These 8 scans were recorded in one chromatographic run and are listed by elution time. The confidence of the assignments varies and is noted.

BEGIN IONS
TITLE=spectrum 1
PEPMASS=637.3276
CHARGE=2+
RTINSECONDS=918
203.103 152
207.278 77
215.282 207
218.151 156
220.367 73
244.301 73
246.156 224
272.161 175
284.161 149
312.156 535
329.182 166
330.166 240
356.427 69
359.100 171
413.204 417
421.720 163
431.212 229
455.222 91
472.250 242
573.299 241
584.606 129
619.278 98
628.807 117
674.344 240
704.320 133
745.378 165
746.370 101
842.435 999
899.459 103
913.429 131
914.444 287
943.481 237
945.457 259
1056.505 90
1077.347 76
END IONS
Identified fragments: internal TT = 203.103 | y2 = 246.156 | b2-H2O = 312.156 | b2 = 330.166 | b3-H2O = 413.204 | y8++ = 421.720 | b3 = 431.212 | y4-NH3 = 455.222 | y4 = 472.250 | y5 = 573.299 | y6 = 674.344 | y7 = 745.378 | y8 = 842.435 | y9 = 943.481
Top candidate: EK(lac)TPATTPEAR as its M+1 isotope
How sure: 0.90
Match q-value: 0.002 | Species: Homo sapiens | Order taken from the database: E1-K2, P8-E9, A10-R11

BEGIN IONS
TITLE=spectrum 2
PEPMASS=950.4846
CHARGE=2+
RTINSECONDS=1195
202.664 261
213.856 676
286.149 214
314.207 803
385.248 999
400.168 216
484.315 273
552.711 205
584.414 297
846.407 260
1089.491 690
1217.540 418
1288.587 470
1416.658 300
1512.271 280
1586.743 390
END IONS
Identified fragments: y2-NH3 = 286.149 | b2 = 314.207 | b3 = 385.248 | b4 = 484.315 | y7 = 846.407 | y10 = 1089.491 | y11 = 1217.540 | y12 = 1288.587 | y13 = 1416.658 | y15 = 1586.743
Top candidate: LK(lac)AVQAQGGESQQEAQR
How sure: 0.40

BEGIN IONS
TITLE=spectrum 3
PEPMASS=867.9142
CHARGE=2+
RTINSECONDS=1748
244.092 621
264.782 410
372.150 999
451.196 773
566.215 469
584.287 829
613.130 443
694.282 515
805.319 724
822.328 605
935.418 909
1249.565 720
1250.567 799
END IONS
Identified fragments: b3 = 244.092 | b4 = 372.150 | y4 = 451.196 | y5 = 566.215 | y6 = 694.282 | y7-NH3 = 805.319 | y7 = 822.328 | y8 = 935.418 | y10 = 1249.565 | y10 M+1 = 1250.567
Top candidate: GGEQINK(lac)IQQDSGC(cam)K as its M+1 isotope
How sure: 0.90
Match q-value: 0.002 | Species: Homo sapiens | Order taken from the database: G1-E3, N6-K7, S12-K15

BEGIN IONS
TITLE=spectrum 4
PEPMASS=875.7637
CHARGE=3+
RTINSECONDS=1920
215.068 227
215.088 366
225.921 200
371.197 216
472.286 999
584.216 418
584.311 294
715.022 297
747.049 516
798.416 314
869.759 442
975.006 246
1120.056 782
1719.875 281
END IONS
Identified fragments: y6++ = 371.197 | y3 = 472.286 | y22+++ = 747.049 | y7 = 798.416 | precursor-H2O+++ = 869.759 | y22++ = 1120.056
Top candidate: QEEPPPGPQRPDQSAAAAGPGDPK(lac)R
How sure: 0.30

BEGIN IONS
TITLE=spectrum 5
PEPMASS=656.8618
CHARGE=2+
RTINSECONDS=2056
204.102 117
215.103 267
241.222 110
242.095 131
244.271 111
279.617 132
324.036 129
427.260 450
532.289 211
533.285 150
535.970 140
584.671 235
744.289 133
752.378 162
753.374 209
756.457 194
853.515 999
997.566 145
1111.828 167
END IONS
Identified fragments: b2 = 215.103 | y7++ = 427.260 | y6 = 756.457 | y7 = 853.515 | y9 = 997.566
Top candidate: DVTGSPPAK(lac)QLK
How sure: 0.35

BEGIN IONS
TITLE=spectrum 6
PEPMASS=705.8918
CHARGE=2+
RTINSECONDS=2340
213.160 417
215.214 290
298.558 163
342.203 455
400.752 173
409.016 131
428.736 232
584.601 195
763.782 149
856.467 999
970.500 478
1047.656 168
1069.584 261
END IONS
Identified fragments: b2 = 213.160 | b3 = 342.203 | y7++ = 428.736 | y7 = 856.467 | y8 = 970.500 | y9 = 1069.584
Top candidate: VLEVNPQNK(lac)AAR
How sure: 0.35

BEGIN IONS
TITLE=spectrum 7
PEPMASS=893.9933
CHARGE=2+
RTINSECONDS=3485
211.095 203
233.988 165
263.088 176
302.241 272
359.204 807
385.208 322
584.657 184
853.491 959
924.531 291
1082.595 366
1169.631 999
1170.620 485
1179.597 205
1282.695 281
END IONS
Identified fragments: y3 = 359.204 | b3-H2O = 385.208 | y9 = 853.491 | y10 = 924.531 | y12 = 1082.595 | y13 = 1169.631
Top candidate: K(lac)TTTLSGTAPAAGVVPSR as its M+1 isotope
How sure: 0.40

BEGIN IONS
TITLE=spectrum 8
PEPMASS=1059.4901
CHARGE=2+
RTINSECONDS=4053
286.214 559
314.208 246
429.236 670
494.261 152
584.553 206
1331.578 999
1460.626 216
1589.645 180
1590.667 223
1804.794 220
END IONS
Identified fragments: a2 = 286.214 | b2 = 314.208 | b3 = 429.236 | y12 = 1331.578 | y13 = 1460.626 | y14 = 1589.645
Top candidate: K(lac)LDVEEPDSANSSFYSTR as its M+1 isotope
How sure: 0.40

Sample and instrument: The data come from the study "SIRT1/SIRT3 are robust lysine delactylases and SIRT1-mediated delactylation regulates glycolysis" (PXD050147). The origin of the sample is Homo sapiens. HepG2 cell lysates were digested in solution with trypsin. Peptides were enriched with pan anti-Kla or pan anti-Kac antibody beads in NETN buffer, eluted with 0.1% TFA, and analysed label-free on a Q Exactive HF. Recorded for this sample: strain: HepG2; material: cells; health: hepatoblastoma; genotype: wild type; extract: lysine lactylation peptide enrichment (pan anti-Kla). Digested with trypsin. Peptides were fragmented with HCD and the spectra were recorded on Q Exactive HF.